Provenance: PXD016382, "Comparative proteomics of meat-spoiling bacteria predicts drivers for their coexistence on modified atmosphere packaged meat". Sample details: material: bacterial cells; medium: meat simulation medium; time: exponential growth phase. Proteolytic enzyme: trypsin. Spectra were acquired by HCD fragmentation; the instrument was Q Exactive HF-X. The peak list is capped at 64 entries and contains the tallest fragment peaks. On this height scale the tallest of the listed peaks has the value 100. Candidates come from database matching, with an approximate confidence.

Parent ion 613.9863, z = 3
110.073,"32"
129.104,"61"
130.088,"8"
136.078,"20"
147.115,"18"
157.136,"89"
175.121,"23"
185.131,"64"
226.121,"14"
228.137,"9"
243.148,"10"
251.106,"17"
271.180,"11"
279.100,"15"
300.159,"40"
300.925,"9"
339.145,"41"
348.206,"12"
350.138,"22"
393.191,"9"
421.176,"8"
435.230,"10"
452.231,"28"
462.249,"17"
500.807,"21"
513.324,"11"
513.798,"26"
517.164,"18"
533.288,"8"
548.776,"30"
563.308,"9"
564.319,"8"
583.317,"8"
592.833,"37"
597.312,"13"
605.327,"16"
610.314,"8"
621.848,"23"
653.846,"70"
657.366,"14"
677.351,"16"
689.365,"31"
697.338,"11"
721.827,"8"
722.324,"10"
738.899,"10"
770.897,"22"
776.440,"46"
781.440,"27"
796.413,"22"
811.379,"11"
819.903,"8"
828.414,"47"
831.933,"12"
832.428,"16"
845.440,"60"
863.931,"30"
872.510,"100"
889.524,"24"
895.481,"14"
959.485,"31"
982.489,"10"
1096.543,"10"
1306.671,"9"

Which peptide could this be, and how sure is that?
LADYAPLHNPANAM(+15.99)GIR, 0.99

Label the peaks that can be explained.
m/z 110.07: Imm-H
m/z 136.08: Imm-Y
m/z 157.14: a2
m/z 175.12: y1
m/z 185.13: b2
m/z 251.11: int DY-CO
m/z 271.18: y2-NH3
m/z 279.10: int DY
m/z 300.16: b3
m/z 348.21: int PLH
m/z 350.14: int ADY
m/z 421.18: int ADYA
m/z 462.25: int PLHN
m/z 548.78: y10++
m/z 563.31: y5
m/z 621.85: y12-CH4SO++
m/z 653.85: y12++
m/z 657.37: y13-CH4SO++
m/z 677.35: y6
m/z 689.37: y13++
m/z 738.90: y14-CH4SO++
m/z 770.90: y14++
m/z 781.44: y8-CH4SO
m/z 796.41: y15-CH4SO++
m/z 819.90: y15-NH3++
m/z 828.41: y15++
m/z 831.93: y16-CH4SO++
m/z 832.43: y16-CH4SO++ M+1
m/z 845.44: y8
m/z 863.93: y16++
m/z 895.48: y9-CH4SO
m/z 959.49: y9
m/z 1096.54: y10

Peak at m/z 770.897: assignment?
m/z 770.897 is y14++: the last 14 residues (YAPLHNPANAMGIR), charge 2+.

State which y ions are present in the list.
y1, y5, y6, y8, y9, y10, y12, y13, y14, y15 and y16.